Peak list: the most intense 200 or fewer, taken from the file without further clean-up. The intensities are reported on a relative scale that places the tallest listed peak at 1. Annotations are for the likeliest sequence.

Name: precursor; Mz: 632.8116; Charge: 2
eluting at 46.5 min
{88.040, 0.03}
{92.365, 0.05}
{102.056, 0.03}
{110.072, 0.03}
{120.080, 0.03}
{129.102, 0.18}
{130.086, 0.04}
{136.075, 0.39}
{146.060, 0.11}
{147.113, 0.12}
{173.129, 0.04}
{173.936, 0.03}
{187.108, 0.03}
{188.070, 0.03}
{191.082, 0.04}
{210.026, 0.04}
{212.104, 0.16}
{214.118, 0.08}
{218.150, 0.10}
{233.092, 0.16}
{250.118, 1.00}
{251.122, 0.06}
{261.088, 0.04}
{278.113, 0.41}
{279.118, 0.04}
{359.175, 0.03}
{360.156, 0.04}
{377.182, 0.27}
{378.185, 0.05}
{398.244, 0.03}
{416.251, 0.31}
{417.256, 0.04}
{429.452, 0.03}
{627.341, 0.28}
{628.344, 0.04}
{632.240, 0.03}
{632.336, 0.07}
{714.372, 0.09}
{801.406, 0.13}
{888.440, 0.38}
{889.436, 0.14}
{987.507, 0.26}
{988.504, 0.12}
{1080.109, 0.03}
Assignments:
m/z 147.113: y1 +K
m/z 218.150: y2 +A
m/z 416.251: y4 +PT
m/z 627.341: y6 +PN
m/z 714.372: y7 +S
m/z 801.406: y8 +S
m/z 888.440: y9 +S
m/z 987.507: y10 +V
m/z 278.113: b2 +NY
m/z 377.182: b3 +V
m/z 129.102: y1-18
m/z 130.086: y1-17
m/z 398.244: y4-18
m/z 261.088: b2-17
m/z 359.175: b3-18
m/z 360.156: b3-17
m/z 250.118: a2
m/z 187.108: int. VS
m/z 212.104: int. PN
m/z 136.075: imm(Y)
m/z 251.122: a2 isotope
m/z 279.118: b2 isotope
m/z 378.185: b3 isotope
m/z 417.256: y4 isotope
m/z 628.344: y6 isotope
m/z 889.436: y9 isotope
m/z 988.504: y10 isotope
Peptide call: NYVSSSPNPTAK (confidence 99%)
Theoretical neutral mass: 1263.6095 Da; Precursor mass error: -0.7 ppm; Bond coverage: 8 of 11; Stretches of unproven order: N1-Y2, P7-N8, P9-T10

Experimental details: Taxonomy: Glycine max. Conditions of this sample: material: leaf; setting: growth chamber, vermiculite; time: 28 days after planting. Proteins were subjected to digestion with trypsin. Mass spectrometer used: Q Exactive HF.